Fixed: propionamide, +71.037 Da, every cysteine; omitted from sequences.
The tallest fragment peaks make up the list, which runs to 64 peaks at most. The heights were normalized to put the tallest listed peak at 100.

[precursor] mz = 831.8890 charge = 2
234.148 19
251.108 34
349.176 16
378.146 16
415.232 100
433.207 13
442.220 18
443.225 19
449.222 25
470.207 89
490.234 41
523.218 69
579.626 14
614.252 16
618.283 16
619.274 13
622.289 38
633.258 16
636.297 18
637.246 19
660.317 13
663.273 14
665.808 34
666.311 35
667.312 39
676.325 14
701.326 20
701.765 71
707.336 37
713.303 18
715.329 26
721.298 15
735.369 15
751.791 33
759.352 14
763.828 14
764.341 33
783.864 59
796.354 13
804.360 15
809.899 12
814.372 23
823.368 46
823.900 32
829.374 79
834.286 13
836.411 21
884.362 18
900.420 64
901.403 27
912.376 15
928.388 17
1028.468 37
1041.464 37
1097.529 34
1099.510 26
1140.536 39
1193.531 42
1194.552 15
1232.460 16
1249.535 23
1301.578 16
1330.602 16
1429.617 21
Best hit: FNAHGDANTIVCN[+0.9840]SK
Confidence: confident, 99%
Mods: deamidation on N13
Formula: C69H107N21O25S
Theoretical neutral mass: 1661.7468 Da
Intensity explained: 33%
Bond coverage: 10 of 14
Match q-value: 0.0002
Source protein: Galectin-1 (LGALS1, P09382)
Location: 50-64
Observed mass: 1661.763 Da
Residues whose order the peaks leave open: F1-N2, G5-A7, S14-K15
Assigned peaks: 234.15 = y2, 349.18 = y3, 442.22 = a4, 470.21 = b4, 523.22 = y4, 622.29 = y5, 665.81 = y12²⁺, 666.31 = y12²⁺ M+1, 701.33 = y13²⁺, 713.30 = b7, 735.37 = y6, 823.37 = p-NH3²⁺, 836.41 = y7, 928.39 = b9, 1041.46 = b10, 1140.54 = b11, 1193.53 = y11, 1330.60 = y12, 1429.62 = b13

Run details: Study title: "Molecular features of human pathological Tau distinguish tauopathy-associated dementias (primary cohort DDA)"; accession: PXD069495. Sample: Homo sapiens. Sample conditions: material: cerebral cortex; clinical group: Alzheimer disease; extract: sarkosyl-insoluble fraction. For digestion, trypsin was used. Analysis was carried out on timsTOF Pro.